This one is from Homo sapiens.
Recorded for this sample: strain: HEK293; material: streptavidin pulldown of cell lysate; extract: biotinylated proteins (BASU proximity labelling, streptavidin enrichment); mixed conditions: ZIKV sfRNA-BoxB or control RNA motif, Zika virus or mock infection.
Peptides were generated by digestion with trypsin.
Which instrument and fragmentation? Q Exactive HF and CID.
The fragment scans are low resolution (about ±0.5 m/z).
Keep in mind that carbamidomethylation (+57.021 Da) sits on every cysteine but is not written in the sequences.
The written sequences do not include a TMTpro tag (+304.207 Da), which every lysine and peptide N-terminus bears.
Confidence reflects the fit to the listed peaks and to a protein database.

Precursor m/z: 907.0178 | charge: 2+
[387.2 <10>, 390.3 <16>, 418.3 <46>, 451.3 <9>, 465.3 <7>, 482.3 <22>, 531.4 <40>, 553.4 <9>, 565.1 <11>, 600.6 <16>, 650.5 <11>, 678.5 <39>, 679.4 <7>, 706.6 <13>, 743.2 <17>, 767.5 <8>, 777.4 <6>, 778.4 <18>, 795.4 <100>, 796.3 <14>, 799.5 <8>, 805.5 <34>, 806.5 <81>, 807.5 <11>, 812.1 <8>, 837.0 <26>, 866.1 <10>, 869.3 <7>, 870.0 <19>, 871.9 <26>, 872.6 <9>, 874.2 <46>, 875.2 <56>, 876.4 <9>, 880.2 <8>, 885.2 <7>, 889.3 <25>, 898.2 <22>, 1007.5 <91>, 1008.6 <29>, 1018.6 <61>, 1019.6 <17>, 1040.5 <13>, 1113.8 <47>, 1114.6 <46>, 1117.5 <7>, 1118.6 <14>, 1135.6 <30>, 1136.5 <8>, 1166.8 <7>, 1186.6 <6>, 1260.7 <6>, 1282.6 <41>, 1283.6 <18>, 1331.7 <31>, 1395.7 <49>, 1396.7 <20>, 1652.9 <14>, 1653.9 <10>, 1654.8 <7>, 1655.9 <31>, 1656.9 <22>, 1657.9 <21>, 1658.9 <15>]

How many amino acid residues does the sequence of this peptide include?
Length: 13 residues.

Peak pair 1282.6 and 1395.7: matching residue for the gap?
The interval measures 113.1 and matches leucine or isoleucine (L/I), residue mass 113.1.

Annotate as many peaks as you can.
mz,ion
482.3,y4
553.4,y5
795.4,y7
1007.5,y9
1135.6,y10
1282.6,y11
1395.7,y12
418.3,b1
531.4,b2
678.5,b3
806.5,b4
1018.6,b6
1260.7,b8
1331.7,b9
465.3,y4-NH3
777.4,y7-H2O
1117.5,y10-H2O
1118.6,y10-NH3
390.3,a1
650.5,a3
778.4,y7-NH3 or a4
898.2,prec-H2O++
679.4,b3 isotope
796.3,y7 isotope
807.5,b4 isotope
1008.6,y9 isotope
1019.6,b6 isotope
1136.5,y10 isotope
1283.6,y11 isotope
1396.7,y12 isotope

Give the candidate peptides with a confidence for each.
{"LLFQPDQNAPPIR": "high, 99%"}

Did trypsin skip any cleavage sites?
No missed cleavages.

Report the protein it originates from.
Kinesin-like protein KIF23 (KIF23, Q02241), residues 794 to 806.

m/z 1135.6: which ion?
The peak at m/z 1135.6 comes from y10, that is, the last 10 residues (QPDQNAPPIR), charge 1+.